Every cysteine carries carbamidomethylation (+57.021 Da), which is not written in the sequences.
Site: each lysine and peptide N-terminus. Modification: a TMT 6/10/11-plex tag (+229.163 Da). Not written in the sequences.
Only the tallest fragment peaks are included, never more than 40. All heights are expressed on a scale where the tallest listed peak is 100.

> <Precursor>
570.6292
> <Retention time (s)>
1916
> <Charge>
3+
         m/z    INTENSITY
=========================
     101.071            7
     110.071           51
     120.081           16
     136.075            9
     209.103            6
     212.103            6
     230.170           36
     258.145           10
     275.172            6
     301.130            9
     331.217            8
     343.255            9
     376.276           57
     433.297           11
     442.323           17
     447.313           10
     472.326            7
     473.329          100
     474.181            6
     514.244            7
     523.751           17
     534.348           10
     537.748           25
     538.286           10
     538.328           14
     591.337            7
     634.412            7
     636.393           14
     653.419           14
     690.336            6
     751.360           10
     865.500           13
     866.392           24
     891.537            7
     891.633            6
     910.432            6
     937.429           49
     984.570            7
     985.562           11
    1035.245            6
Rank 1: TPYCN(+0.98)AHYPK
Posterior probability: 99%
Alternative assignments: none close
Calculated mass: 1708.8649 Da
Error: +0.5 ppm
Bond coverage: 8 of 9
Species: Felis catus
Matched peaks: 473.33 [y2], 376.28 [y1], 110.07 [immonium H], 937.43 [b6], 230.17 [cleaved tag], 537.75 [b7++], 866.39 [b5], 636.39 [y3], 751.36 [b4], 136.08 [immonium Y], 301.13 [int(HY)], 331.22 [b1], 591.34 [b3], 209.10 [int(AH)], 690.34 [y9++]

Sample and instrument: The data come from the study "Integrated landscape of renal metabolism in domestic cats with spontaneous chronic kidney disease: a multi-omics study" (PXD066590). The sample comes from Felis catus. Conditions of this sample: material: kidney medulla. The peptides result from digestion with trypsin. The experiment used Orbitrap Fusion Lumos as its mass spectrometer.